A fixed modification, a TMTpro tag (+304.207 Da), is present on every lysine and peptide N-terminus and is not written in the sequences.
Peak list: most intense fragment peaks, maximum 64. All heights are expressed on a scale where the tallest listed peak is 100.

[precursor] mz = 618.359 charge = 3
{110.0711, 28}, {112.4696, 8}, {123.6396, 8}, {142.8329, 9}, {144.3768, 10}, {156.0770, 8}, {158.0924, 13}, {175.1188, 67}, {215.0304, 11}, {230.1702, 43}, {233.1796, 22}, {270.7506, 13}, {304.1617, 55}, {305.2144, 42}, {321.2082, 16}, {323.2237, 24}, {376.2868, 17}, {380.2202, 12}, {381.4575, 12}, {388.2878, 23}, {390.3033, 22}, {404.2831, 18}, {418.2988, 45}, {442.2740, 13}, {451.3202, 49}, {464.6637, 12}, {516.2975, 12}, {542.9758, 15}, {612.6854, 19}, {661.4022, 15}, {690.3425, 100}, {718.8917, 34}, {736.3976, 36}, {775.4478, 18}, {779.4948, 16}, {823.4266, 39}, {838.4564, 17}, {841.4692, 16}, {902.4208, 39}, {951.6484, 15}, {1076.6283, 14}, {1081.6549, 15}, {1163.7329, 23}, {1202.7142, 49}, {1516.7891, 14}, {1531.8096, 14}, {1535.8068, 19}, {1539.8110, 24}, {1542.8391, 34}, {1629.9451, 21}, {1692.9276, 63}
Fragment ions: 175.12 = y1; 304.16 = y2; 690.34 = y6; 902.42 = y8; 418.30 = b1; 951.65 = b3; 1163.73 = b5; 661.40 = b7^2; 158.09 = y1-NH3; 390.30 = a1; 612.69 = precursor-NH3^3; 305.21 = whole tag
Best hit: ITKPDGTVEER (99%)
Calculated monoisotopic mass: 1852.0551 Da | Bond coverage: 6 of 10 | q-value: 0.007 | Source protein: HCLS1-associated protein X-1 (Hax1, O35387) | Protein positions: 217-227

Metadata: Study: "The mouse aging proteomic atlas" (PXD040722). Organism(s): Mus musculus. Experimental condition: strain: C57BL/6J; genotype: wild type; mixed in run: ages 6, 15, 24 and 30 months. The sample was digested using trypsin. The mass spectrometer used for acquisition was Orbitrap Fusion Lumos.